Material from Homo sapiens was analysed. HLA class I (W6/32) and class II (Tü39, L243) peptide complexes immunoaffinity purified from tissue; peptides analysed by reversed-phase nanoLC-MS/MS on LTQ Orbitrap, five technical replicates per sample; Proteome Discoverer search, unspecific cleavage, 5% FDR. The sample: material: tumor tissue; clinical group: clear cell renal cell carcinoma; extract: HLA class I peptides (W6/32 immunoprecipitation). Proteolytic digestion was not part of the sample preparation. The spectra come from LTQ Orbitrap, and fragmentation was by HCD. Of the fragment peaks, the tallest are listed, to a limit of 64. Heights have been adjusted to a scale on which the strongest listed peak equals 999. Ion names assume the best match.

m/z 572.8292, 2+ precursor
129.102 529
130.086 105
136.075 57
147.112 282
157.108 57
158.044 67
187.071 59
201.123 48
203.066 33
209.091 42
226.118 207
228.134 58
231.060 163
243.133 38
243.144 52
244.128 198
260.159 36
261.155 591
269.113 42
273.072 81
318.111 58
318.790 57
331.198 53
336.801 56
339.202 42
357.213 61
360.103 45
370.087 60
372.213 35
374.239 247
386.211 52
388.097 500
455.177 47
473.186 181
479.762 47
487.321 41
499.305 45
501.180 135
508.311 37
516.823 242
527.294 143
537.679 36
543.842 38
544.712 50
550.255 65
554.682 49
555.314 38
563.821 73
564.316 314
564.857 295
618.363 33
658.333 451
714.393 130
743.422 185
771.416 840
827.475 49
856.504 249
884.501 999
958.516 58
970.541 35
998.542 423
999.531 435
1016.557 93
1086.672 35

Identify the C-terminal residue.
Lysine [K].

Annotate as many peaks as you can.
y1 at 147.112, y2 at 261.155, y3 at 374.239, y4 at 487.321, y5 at 618.363, b4 at 527.294, b5 at 658.333, b6 at 771.416, b6^2+ at 386.211, b7 at 884.501, b8 at 998.542, y1-H2O at 129.102, y1-NH3 at 130.086, y2-H2O at 243.144, y2-NH3 at 244.128, y3-NH3 at 357.213, y8-H2O at 970.541, a6 at 743.422, a7 at 856.504, precursor-H2O^2+ at 563.821, precursor-NH3^2+ at 564.316, int(LN) at 228.134, int(LE) at 243.133

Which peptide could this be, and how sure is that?
- RQLEMILNK (prob. 0.99)

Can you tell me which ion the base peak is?
For m/z 884.501, the assignment is b7: the first 7 residues (RQLEMIL), charge 1+.

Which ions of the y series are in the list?
y1, y2, y3, y4 and y5.

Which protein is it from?
Aldo-keto reductase family 1 member C1 (AKR1C1, Q04828), residues 171 to 179; number of other genes with the same peptide: 2.